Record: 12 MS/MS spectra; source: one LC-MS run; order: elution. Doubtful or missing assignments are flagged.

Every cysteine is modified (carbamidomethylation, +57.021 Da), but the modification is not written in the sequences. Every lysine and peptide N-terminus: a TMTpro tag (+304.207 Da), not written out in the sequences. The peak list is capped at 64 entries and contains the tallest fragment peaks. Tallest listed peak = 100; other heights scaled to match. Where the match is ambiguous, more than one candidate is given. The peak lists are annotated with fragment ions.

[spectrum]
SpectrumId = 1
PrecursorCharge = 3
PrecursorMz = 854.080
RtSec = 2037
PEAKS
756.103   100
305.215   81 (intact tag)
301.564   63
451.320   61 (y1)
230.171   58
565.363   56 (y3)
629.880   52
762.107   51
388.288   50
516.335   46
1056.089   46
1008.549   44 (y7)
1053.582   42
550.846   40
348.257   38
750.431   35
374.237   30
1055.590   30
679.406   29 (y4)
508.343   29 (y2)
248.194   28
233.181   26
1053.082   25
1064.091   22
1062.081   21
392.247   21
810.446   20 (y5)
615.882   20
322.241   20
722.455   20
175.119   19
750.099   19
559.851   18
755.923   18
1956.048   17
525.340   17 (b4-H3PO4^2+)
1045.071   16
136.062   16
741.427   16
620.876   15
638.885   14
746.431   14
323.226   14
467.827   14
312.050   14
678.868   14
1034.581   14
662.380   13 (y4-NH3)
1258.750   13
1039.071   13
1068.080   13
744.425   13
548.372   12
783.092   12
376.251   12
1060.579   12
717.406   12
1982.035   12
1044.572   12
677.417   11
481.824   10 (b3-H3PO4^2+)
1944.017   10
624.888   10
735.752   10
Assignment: S[Phospho]RKSS[Phospho]GT[Phospho]PTMNGGK 0.55; SRKS[Phospho]S[Phospho]GT[Phospho]PTMNGGK 0.25

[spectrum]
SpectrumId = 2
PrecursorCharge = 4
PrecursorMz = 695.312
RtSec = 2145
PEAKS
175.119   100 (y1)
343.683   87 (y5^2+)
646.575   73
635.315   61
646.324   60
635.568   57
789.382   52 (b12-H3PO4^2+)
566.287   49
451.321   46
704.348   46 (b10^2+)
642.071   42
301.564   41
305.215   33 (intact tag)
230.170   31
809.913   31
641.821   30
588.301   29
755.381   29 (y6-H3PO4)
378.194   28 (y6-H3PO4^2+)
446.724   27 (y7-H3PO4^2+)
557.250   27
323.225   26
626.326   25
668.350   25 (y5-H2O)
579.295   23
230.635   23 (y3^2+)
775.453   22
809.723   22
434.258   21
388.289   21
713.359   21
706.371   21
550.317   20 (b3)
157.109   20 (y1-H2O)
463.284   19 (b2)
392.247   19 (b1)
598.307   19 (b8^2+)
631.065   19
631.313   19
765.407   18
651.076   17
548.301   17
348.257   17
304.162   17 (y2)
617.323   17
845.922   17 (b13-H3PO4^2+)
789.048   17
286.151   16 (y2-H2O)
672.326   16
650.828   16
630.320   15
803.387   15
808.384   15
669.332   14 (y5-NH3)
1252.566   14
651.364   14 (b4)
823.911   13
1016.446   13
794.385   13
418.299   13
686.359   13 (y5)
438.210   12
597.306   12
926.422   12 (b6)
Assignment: SASTN[Deamidated]CLRPDT[Phospho]SLHS[Phospho]PERER 0.90
Taxon: Mus musculus

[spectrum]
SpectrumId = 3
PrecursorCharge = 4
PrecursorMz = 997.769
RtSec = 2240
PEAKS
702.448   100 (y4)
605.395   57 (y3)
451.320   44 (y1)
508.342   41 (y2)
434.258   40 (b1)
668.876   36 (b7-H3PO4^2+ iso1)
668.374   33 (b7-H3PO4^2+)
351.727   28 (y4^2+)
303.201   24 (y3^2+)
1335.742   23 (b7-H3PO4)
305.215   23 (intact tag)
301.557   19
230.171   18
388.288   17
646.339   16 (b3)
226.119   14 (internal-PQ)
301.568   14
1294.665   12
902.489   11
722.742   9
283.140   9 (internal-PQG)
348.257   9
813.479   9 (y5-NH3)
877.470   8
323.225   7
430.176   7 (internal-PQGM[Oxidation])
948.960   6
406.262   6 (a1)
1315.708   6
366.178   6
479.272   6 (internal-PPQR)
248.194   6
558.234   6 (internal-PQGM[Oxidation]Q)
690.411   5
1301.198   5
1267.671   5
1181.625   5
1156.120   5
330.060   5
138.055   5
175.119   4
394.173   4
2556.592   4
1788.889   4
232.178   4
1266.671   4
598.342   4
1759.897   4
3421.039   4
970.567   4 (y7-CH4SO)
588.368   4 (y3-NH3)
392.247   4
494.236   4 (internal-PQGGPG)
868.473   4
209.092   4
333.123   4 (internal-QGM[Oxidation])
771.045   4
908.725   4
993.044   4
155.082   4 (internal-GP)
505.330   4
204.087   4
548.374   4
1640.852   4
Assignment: EPDSSKT[Phospho]PPQRPPPQGGPGQPQGM[Oxidation]QPPGK with an M+2 precursor 0.55; EPDS[Phospho]SKTPPQRPPPQGGPGQPQGM[Oxidation]QPPGK with an M+2 precursor 0.20; EPDSS[Phospho]KTPPQRPPPQGGPGQPQGM[Oxidation]QPPGK with an M+2 precursor 0.15
Taxon: Mus musculus

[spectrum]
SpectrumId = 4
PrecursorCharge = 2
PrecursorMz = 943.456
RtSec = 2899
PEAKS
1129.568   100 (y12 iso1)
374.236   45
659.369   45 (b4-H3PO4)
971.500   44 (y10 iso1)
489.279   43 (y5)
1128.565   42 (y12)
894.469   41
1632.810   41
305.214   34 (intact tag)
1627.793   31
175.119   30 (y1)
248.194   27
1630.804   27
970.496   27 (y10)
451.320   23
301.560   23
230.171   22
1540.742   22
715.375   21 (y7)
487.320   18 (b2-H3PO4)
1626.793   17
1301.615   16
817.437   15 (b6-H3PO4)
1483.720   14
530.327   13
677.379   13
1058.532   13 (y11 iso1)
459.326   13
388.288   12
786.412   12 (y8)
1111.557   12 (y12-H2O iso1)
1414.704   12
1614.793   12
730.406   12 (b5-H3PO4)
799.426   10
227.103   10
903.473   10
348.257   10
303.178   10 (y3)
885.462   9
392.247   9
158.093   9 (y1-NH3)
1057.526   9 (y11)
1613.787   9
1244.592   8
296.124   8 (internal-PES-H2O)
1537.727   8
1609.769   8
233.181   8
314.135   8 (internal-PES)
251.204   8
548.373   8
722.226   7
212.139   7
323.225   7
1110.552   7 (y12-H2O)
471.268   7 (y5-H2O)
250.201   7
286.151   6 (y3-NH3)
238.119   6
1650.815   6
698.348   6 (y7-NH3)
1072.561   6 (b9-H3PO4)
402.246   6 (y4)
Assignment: S[Phospho]LGDASPSAPESVGAR with an M+1 precursor 0.99
Taxon: Mus musculus

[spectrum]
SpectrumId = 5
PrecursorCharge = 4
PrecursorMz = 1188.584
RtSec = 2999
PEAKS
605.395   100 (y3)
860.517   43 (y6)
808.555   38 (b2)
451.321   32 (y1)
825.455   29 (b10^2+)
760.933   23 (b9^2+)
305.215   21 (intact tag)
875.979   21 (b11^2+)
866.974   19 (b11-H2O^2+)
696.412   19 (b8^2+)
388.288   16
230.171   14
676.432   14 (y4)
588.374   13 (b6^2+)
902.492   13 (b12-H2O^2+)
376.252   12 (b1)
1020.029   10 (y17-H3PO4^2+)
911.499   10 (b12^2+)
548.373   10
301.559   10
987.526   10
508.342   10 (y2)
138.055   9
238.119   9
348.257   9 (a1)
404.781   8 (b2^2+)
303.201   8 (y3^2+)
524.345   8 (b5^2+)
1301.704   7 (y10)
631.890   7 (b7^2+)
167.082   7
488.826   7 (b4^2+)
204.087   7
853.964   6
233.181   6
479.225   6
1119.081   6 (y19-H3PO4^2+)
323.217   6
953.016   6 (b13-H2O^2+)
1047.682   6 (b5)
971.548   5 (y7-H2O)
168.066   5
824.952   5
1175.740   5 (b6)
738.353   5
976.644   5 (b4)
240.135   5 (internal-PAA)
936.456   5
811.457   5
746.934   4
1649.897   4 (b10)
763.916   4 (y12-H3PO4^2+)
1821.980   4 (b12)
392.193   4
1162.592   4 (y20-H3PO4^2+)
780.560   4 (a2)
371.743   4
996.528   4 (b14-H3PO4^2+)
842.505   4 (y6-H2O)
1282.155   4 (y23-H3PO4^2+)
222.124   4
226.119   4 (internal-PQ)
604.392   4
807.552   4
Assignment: AKPAAQSEEETATS[Phospho]PAASPTPQSAERS[Phospho]PSQEPSAPGK with an M+1 precursor 0.50; AKPAAQSEEETAT[Phospho]SPAASPTPQSAERS[Phospho]PSQEPSAPGK with an M+1 precursor 0.25; AKPAAQSEEET[Phospho]ATSPAASPTPQSAERS[Phospho]PSQEPSAPGK with an M+1 precursor 0.05

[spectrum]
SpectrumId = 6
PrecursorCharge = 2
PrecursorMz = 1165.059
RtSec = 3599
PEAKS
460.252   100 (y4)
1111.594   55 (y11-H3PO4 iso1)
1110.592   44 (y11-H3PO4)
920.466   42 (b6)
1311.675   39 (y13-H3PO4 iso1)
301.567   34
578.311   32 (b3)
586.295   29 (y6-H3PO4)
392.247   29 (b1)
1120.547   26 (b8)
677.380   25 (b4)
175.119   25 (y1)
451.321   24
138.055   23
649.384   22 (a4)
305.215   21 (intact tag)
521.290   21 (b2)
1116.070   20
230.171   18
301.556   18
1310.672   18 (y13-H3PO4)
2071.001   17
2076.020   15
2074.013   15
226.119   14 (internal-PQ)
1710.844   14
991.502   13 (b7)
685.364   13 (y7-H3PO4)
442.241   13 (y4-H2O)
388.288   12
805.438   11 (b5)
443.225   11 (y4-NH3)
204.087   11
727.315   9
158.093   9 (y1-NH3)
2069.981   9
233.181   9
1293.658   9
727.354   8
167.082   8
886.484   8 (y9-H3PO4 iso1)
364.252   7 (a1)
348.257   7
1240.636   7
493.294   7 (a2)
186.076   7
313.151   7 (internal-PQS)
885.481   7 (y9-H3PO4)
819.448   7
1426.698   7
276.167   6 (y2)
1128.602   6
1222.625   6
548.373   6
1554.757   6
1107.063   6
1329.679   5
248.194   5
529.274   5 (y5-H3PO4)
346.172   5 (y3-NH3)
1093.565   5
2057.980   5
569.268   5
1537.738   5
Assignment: SEGVQDAEPQSLVGS[Phospho]PSTR with an M+1 precursor 0.99
Taxon: Mus musculus

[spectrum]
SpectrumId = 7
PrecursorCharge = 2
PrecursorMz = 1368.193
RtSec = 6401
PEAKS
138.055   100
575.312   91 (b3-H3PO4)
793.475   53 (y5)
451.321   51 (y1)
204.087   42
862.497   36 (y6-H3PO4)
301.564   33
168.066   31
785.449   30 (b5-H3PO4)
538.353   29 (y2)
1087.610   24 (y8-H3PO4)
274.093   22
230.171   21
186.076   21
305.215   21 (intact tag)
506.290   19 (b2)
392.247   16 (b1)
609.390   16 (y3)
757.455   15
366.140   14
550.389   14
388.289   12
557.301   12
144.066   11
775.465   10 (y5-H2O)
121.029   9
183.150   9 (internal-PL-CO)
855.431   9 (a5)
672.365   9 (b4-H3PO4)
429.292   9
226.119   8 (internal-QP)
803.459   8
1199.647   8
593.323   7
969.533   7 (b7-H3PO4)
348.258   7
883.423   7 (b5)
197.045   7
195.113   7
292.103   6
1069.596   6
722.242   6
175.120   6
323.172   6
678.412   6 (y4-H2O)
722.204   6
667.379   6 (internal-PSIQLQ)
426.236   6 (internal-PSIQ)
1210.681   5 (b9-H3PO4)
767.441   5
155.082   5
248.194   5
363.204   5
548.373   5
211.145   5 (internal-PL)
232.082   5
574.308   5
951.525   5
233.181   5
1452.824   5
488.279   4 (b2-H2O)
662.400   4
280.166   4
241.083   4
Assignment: SNS[Phospho]PLPSIQLQPQS[Phospho]PSASK with an M+1 precursor 0.85; SNS[Phospho]PLPSIQLQPQSPS[Phospho]ASK with an M+1 precursor 0.05
Taxon: Mus musculus

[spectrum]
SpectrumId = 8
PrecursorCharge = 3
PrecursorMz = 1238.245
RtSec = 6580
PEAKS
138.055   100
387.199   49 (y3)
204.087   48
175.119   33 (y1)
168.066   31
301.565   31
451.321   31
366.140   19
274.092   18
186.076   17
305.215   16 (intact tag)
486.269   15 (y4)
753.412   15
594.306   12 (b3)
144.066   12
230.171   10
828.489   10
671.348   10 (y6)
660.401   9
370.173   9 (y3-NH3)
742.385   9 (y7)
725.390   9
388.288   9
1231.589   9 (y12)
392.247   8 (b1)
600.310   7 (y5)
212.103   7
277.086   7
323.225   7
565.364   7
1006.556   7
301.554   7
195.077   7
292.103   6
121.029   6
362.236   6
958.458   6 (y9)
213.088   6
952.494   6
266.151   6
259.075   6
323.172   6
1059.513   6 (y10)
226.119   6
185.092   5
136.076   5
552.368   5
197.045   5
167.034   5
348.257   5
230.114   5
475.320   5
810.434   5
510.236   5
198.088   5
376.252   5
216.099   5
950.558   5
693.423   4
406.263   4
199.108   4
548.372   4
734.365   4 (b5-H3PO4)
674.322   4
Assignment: SSDAS[Phospho]SESVQTVSQM[Oxidation]EVQSLTATSEAANVPDR with an M+1 precursor 0.40; SSDASS[Phospho]ESVQTVSQM[Oxidation]EVQSLTATSEAANVPDR with an M+1 precursor 0.25; SSDASSES[Phospho]VQTVSQM[Oxidation]EVQSLTATSEAANVPDR with an M+1 precursor 0.15

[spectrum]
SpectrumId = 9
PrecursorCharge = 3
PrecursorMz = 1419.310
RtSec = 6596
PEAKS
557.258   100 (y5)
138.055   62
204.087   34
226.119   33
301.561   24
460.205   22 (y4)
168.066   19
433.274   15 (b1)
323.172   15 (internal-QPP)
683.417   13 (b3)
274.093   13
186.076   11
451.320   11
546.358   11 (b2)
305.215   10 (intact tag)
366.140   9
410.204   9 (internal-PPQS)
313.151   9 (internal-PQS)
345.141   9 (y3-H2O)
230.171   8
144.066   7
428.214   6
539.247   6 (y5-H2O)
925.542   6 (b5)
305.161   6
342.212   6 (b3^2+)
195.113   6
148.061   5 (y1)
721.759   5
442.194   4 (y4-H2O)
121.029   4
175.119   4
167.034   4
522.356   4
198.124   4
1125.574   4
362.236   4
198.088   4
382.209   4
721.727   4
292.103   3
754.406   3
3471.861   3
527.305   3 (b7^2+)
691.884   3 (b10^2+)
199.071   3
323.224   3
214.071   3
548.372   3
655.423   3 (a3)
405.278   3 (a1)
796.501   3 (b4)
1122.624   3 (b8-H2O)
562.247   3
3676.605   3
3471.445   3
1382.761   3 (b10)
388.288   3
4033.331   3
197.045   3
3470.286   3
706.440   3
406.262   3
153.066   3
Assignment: QLHIEGASLELS[Phospho]DDDTESKTS[Phospho]DVNDTQPPQSE with an M+2 precursor 0.10; QLHIEGASLELSDDDTES[Phospho]KTS[Phospho]DVNDTQPPQSE with an M+2 precursor 0.10; QLHIEGASLELS[Phospho]DDDTES[Phospho]KTSDVNDTQPPQSE with an M+2 precursor 0.10; QLHIEGASLELS[Phospho]DDDTESKT[Phospho]SDVNDTQPPQSE with an M+2 precursor 0.05

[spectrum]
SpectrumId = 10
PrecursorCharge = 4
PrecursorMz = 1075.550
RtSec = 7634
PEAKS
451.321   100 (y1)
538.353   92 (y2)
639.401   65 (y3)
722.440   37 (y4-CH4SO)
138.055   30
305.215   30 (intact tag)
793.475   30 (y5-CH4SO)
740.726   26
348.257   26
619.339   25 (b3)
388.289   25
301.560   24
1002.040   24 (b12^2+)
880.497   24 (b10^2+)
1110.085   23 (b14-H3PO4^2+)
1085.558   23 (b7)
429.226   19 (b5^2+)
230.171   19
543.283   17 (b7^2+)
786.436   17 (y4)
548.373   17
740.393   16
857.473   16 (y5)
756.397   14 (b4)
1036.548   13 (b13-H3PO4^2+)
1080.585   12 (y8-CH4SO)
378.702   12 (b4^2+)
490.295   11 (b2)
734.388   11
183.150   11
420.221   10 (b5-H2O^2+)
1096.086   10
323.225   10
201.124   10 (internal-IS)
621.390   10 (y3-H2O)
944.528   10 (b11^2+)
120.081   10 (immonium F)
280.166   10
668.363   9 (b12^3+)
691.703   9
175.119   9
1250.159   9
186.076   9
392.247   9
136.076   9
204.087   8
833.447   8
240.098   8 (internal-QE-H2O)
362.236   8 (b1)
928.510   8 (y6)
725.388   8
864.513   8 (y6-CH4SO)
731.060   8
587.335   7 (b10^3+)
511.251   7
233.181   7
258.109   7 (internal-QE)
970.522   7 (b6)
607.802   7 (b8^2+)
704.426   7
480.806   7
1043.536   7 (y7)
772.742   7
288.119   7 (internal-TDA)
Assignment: GQEHTIDELKQDS[Phospho]FPISLEQAVTDAAM[Oxidation]TSK with an M+1 precursor 0.90; GQEHTIDELKQDSFPIS[Phospho]LEQAVTDAAM[Oxidation]TSK with an M+1 precursor 0.05
Taxon: Mus musculus

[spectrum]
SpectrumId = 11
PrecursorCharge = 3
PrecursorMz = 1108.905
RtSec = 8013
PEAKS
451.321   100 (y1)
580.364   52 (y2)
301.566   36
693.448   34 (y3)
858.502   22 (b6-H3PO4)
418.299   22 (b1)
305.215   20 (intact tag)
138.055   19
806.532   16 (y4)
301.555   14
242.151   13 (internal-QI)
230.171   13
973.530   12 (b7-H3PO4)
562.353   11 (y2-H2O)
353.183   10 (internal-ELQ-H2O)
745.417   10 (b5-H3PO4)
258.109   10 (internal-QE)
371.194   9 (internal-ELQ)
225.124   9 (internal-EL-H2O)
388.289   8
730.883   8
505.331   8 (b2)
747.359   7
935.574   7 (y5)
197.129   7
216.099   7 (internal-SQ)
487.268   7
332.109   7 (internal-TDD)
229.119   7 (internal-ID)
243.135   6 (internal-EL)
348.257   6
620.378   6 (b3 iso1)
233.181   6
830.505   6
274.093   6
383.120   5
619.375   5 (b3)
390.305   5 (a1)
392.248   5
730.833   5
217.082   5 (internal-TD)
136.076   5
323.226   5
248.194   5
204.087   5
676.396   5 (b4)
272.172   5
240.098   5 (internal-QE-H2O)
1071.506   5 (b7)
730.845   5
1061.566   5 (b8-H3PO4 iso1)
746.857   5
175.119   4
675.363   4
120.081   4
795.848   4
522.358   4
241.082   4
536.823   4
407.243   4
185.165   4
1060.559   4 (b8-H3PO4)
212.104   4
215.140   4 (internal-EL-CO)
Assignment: LSNGS[Phospho]IDSTDDTSQIVELQELLEK with an M+2 precursor 0.98
Taxon: Mus musculus

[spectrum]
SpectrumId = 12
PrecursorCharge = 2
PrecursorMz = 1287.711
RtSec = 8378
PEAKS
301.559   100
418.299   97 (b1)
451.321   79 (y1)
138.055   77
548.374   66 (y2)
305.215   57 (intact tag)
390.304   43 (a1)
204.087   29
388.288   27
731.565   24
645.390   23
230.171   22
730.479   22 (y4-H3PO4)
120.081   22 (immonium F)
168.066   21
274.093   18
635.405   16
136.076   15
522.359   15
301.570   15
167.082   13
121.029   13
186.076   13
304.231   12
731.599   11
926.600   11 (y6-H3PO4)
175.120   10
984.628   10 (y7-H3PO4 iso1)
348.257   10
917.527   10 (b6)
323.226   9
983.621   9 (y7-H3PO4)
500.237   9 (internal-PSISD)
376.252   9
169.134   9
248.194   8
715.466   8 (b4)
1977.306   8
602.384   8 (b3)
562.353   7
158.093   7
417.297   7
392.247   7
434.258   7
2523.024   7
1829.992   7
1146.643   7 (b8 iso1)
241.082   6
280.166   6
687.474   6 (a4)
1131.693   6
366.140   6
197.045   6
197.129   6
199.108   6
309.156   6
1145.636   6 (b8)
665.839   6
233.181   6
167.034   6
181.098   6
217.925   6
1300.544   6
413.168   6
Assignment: LPSISDLDSIFGPVLS[Phospho]PK with an M+1 precursor 0.85; LPSISDLDS[Phospho]IFGPVLSPK with an M+1 precursor 0.05
Taxon: Mus musculus

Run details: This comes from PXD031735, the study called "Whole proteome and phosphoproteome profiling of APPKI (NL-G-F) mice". Source species: Mus musculus. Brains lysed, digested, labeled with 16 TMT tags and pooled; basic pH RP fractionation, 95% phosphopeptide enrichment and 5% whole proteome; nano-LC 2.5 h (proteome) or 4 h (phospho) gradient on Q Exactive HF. Conditions of this sample: material: brain. Protease used: trypsin. Measured on Q Exactive HF (HCD).